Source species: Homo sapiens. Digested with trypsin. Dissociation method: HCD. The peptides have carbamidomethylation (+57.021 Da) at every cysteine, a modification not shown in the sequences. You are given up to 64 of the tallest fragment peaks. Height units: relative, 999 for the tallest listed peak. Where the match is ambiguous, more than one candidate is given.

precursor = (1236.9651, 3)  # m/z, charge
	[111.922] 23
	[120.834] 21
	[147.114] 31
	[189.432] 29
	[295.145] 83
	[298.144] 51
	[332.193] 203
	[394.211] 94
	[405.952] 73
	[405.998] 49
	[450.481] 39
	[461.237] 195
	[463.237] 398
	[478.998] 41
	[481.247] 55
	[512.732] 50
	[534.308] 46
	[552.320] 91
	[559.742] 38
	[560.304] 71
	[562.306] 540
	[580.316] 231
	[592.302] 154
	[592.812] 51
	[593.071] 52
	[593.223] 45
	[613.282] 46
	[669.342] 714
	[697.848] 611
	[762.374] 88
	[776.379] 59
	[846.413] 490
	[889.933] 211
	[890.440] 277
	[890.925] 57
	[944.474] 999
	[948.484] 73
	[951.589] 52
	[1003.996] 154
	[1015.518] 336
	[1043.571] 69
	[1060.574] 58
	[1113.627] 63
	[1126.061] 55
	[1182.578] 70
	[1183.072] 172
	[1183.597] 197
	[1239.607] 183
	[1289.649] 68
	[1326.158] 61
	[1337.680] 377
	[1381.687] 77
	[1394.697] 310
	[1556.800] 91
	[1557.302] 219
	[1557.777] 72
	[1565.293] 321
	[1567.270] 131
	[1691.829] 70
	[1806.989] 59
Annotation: y1 = 147.114, y3 = 332.193, y4 = 461.237, y5 = 560.304, y7 = 776.379, y9 = 944.474, y10 = 1015.518, y12 = 1183.597, y12 2+ = 592.302, y14 = 1337.680, y14 2+ = 669.342, y15 = 1394.697, y15 2+ = 697.848, y16 2+ = 762.374, y18 = 1691.829, y18 2+ = 846.413, y19 2+ = 889.933, y21 2+ = 1003.996, y25 2+ = 1182.578, y27 2+ = 1289.649, y29 2+ = 1381.687, y33 2+ = 1565.293, b2 = 295.145, b3 = 394.211, b4 = 481.247, b5 = 580.316, b10 = 1060.574, y33-NH3 2+ = 1556.800, b4-H2O = 463.237, b5-H2O = 562.306, b10-NH3 = 1043.571, b11-H2O = 1113.627, a5 = 552.320, int. PASEVE = 613.282, y19 2+ isotope = 890.440, y25 2+ isotope = 1183.072, y33-NH3 2+ isotope = 1557.302
Best hit: FFVSVPGNVLATLNGSVLDSPAEGPGPAAPASEVEGQK
Estimated probability: 0.99
Theoretical neutral mass: 3707.8683 Da | Precursor mass error: +1.4 ppm | Share of listed intensity explained: 86% | Organism: Homo sapiens | Measured neutral mass: 3707.873 Da | Stretches of unproven order: P6-V9, T12-L13, N14-V17, L18-D19, P21-A22, P25-G26, P27-A28, P30-A31, S32-E33, G36-Q37